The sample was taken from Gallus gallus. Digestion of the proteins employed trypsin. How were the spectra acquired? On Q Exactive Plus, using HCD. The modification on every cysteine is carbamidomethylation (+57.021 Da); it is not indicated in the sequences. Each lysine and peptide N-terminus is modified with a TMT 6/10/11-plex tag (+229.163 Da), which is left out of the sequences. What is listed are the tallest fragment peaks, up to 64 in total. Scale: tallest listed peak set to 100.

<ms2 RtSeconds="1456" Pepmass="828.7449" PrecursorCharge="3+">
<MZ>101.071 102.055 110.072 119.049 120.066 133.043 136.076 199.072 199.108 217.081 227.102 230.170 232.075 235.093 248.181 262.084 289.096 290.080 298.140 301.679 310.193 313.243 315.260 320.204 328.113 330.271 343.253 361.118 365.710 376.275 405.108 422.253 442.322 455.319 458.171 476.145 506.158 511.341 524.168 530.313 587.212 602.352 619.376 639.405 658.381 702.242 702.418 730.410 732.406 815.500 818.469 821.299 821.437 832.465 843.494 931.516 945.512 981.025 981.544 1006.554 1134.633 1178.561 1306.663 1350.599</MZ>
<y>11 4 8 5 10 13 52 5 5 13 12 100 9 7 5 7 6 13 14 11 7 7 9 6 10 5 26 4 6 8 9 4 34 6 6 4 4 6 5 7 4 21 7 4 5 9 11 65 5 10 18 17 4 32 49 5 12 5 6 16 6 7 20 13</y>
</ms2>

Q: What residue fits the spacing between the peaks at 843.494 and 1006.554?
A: With a residue mass of 163.063, tyrosine (Y) matches the gap of 163.060.

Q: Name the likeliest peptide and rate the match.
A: LVCQLYQGDKPEACEDT
Est. probability: 0.99
Other possibilities: -

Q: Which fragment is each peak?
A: 101.071 = Imm-Q; 102.055 = y1-H2O; 120.066 = y1; 133.043 = Imm-C(cam); 136.076 = Imm-Y; 199.108 = internal-PE-CO; 217.081 = y2-H2O; 227.102 = internal-PE; 230.170 = tag ion; 232.075 = internal-AC; 235.093 = y2; 262.084 = internal-CE-CO; 289.096 = internal-CQ; 290.080 = internal-CE; 298.140 = internal-PEA; 315.260 = a1; 343.253 = b1; 361.118 = internal-EAC; 405.108 = internal-CED; 442.322 = b2; 455.319 = internal-KP; 458.171 = internal-PEAC; 476.145 = internal-ACED; 506.158 = y4-H2O; 524.168 = y4; 530.313 = internal-GDK; 587.212 = internal-PEACE; 602.352 = b3; 702.242 = internal-PEACED; 702.418 = a4; 730.410 = b4; 815.500 = a5; 821.299 = y7; 832.465 = b10 2+; 843.494 = b5; 945.512 = b12 2+; 981.025 = b13 2+; 1006.554 = b6; 1178.561 = y8; 1306.663 = b9; 1350.599 = y10

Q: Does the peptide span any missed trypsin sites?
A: None.

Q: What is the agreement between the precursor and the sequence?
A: Expected m/z 828.7432; deviation +2.0 ppm.

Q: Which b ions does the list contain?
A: b1, b2, b3, b4, b5, b6, b9, b10, b12 and b13.